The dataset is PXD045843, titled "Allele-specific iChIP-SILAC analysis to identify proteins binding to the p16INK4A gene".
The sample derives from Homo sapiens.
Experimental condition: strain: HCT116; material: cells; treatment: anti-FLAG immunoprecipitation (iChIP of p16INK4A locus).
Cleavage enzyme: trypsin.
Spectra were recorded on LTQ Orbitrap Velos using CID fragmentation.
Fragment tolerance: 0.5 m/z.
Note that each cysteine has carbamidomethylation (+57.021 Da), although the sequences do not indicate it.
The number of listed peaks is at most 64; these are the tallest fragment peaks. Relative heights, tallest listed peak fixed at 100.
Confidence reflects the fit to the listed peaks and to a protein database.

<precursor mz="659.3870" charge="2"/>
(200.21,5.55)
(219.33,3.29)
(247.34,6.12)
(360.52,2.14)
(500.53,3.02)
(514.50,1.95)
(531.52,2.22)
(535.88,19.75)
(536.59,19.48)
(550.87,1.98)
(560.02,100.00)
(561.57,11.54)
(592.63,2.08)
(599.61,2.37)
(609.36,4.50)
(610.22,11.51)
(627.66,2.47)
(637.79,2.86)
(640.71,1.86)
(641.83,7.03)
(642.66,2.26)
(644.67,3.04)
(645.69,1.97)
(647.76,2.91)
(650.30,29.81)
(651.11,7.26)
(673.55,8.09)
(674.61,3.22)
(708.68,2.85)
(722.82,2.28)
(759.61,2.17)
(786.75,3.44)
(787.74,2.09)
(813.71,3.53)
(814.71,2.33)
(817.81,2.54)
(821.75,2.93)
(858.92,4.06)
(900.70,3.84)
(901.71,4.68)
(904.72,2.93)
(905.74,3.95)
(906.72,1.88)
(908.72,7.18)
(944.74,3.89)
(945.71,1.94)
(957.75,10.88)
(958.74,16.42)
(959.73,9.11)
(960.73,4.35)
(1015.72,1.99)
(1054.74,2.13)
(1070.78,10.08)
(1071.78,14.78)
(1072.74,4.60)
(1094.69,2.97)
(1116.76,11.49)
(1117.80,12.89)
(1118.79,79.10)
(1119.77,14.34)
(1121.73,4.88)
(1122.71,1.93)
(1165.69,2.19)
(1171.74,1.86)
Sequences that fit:
* AQPLSLEELLAK(+6) (90%)
Calculated monoisotopic mass: 1316.7647 Da | Precursor mass error: -4.0 ppm | Explained intensity: 50% | Bond coverage: 6 of 11 | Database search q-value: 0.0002 | Source protein: Probable ATP-dependent RNA helicase DDX23 (DDX23, Q9BUQ8) | Protein positions: 139-150 | Protein's organism: Homo sapiens | Precursor neutral mass: 1316.759 Da | Order not fixed by the main ion series: A1-Q2, P3-L4, E7-L10
Peak labels:
(200.21,5.55) b2
(219.33,3.29) unknown
(247.34,6.12) unknown
(360.52,2.14) unknown
(500.53,3.02) unknown
(514.50,1.95) unknown
(531.52,2.22) unknown
(535.88,19.75) unknown
(536.59,19.48) unknown
(550.87,1.98) unknown
(560.02,100.00) y10^2+
(561.57,11.54) y5-18
(592.63,2.08) unknown
(599.61,2.37) unknown
(609.36,4.50) unknown
(610.22,11.51) b6
(627.66,2.47) unknown
(637.79,2.86) unknown
(640.71,1.86) unknown
(641.83,7.03) unknown
(642.66,2.26) unknown
(644.67,3.04) unknown
(645.69,1.97) unknown
(647.76,2.91) unknown
(650.30,29.81) p-18^2+
(651.11,7.26) unknown
(673.55,8.09) unknown
(674.61,3.22) unknown
(708.68,2.85) y6
(722.82,2.28) unknown
(759.61,2.17) unknown
(786.75,3.44) unknown
(787.74,2.09) unknown
(813.71,3.53) unknown
(814.71,2.33) unknown
(817.81,2.54) unknown
(821.75,2.93) y7
(858.92,4.06) unknown
(900.70,3.84) unknown
(901.71,4.68) unknown
(904.72,2.93) unknown
(905.74,3.95) unknown
(906.72,1.88) unknown
(908.72,7.18) y8
(944.74,3.89) unknown
(945.71,1.94) unknown
(957.75,10.88) unknown
(958.74,16.42) unknown
(959.73,9.11) unknown
(960.73,4.35) unknown
(1015.72,1.99) unknown
(1054.74,2.13) unknown
(1070.78,10.08) unknown
(1071.78,14.78) unknown
(1072.74,4.60) unknown
(1094.69,2.97) b10
(1116.76,11.49) unknown
(1117.80,12.89) unknown
(1118.79,79.10) y10
(1119.77,14.34) y10 13C
(1121.73,4.88) unknown
(1122.71,1.93) unknown
(1165.69,2.19) b11
(1171.74,1.86) unknown